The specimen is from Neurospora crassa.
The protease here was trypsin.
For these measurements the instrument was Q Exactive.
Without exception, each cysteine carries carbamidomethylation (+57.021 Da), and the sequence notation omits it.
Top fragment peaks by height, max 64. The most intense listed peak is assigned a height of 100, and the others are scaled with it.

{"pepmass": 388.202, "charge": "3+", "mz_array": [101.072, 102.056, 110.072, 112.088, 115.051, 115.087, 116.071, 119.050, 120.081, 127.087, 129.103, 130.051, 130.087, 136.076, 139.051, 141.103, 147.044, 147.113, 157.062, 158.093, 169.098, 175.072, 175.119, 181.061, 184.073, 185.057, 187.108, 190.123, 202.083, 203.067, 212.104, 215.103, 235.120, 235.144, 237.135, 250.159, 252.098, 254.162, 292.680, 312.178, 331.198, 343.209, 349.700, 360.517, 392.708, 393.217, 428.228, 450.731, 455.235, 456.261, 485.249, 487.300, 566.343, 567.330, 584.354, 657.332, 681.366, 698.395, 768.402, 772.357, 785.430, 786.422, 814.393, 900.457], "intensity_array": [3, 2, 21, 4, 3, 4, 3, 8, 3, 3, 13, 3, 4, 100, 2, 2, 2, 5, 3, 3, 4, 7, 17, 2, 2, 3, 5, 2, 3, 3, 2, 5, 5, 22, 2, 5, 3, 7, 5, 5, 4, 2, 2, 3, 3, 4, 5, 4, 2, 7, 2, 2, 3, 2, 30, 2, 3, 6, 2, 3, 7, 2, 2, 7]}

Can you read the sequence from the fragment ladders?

The neutral mass is 1161.584 Da for the 3+ precursor at m/z 388.202.

Stepping through the y ions from the C-terminus, beginning from water plus a proton (19.018):
y1 147.113: +128.095 = K
y3 331.198: +184.085 = a gap, perhaps P + S
y4 487.300: +156.102 = R
y5 584.354: +97.054 = P
y6 698.395: +114.041 = N
y7 785.430: +87.035 = S
y8 900.457: +115.027 = D
Taking the last y ion from MH+ leaves 262.13 = a gap, perhaps V + Y

Combined: <gap 262.13>DSNPR<gap 184.085>K. These steps give only the mass of each gap.

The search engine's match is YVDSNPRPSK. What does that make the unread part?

262.13 = YV (calculated 262.132)
184.085 = PS (calculated 184.085)
The whole peptide comes to 1161.578 Da, against 1161.584 measured.

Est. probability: 99%
Peak labels:
- 147.113: y_1+
- 331.198: y_3+
- 487.300: y_4+
- 584.354: y_5+
- 292.680: y_5++
- 698.395: y_6+
- 349.700: y_6++
- 785.430: y_7+
- 393.217: y_7++
- 900.457: y_8+
- 450.731: y_8++
- 129.103: y_1-H2O+
- 130.087: y_1-NH3+
- 566.343: y_5-H2O+
- 567.330: y_5-NH3+
- 681.366: y_6-NH3+
- 768.402: y_7-NH3+
- 814.393: b_7-H2O+
- 235.144: a_2+
- 175.072: int. DS-CO
- 184.073: int. SN-H2O
- 185.057: int. DS-H2O
- 187.108: int. VD-CO
- 202.083: int. SN
- 203.067: int. DS
- 212.104: int. NP
- 215.103: int. VD
- 254.162: int. PR
- 455.235: int. SNPR
- 112.088: imm(R-NH3)
- 136.076: imm(Y)